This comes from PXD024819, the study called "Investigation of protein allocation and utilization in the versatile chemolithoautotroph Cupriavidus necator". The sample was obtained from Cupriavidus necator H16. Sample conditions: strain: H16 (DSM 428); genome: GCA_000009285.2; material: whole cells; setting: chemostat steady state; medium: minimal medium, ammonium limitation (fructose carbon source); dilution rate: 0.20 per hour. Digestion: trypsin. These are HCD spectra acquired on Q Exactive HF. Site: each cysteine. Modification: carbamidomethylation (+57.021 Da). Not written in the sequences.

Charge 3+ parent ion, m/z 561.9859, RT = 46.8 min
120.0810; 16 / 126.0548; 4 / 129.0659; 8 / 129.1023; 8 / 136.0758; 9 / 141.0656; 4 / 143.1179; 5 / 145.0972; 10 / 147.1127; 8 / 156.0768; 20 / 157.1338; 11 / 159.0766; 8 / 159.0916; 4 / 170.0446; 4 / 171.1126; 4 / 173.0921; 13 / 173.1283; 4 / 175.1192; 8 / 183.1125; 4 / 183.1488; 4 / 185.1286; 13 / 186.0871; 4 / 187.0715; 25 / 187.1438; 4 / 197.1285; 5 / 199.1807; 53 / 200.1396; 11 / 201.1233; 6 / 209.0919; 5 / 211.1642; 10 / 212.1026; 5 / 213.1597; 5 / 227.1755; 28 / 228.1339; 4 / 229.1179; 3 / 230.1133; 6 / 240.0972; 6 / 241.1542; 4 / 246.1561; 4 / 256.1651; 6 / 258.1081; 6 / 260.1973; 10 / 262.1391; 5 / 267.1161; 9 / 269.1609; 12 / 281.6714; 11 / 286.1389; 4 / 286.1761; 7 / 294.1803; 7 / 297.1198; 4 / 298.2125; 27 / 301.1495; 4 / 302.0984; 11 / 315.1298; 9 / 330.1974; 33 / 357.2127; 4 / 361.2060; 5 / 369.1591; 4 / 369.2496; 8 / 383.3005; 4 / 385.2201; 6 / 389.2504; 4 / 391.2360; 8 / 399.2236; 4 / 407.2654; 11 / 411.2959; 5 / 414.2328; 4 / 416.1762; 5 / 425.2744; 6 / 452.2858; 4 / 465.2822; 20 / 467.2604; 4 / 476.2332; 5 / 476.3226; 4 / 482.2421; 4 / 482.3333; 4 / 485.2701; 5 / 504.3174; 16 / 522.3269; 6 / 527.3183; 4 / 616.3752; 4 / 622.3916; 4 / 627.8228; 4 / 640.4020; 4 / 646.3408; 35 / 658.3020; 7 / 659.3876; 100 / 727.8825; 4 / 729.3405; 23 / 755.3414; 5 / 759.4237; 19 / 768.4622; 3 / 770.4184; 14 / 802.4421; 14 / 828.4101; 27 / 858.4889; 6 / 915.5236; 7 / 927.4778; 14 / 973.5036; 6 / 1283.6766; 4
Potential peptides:
* IIALATGAGEQPPPVLH, probability 0.99
Mods: none
Calculated mass: 1682.9356 Da
Precursor error: +0.2 ppm
Matched intensity: 47%
Bonds covered: 12 of 16
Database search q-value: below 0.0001
Precursor neutral mass: 1682.936 Da
Residues whose order the peaks leave open: T6-G7, E10-Q11, P14-V15
Peak assignments: 156.0768 y1, 269.1609 y2, 465.2822 y4, 281.6714 y5++, 659.3876 y6, 330.1974 y6++, 973.5036 y9, 227.1755 b2, 298.2125 b3, 411.2959 b4, 482.3333 b5, 640.4020 b7, 768.4622 b9, 770.4184 y7-NH3, 622.3916 b7-H2O, 199.1807 a2, 383.3005 a4, 186.0871 int(GAG), 212.1026 int(ATG-H2O), 230.1133 int(ATG), 240.0972 int(AGE-H2O), 256.1651 int(ALA), 258.1081 int(AGE), 286.1761 int(LAT), 294.1803 int(PPV), 297.1198 int(GEQ-H2O), 301.1495 int(ATGA), 315.1298 int(GEQ), 357.2127 int(ALAT), 369.2496 int(IALA), 391.2360 int(PPPV), 407.2654 int(PPVL), 504.3174 int(PPPVL)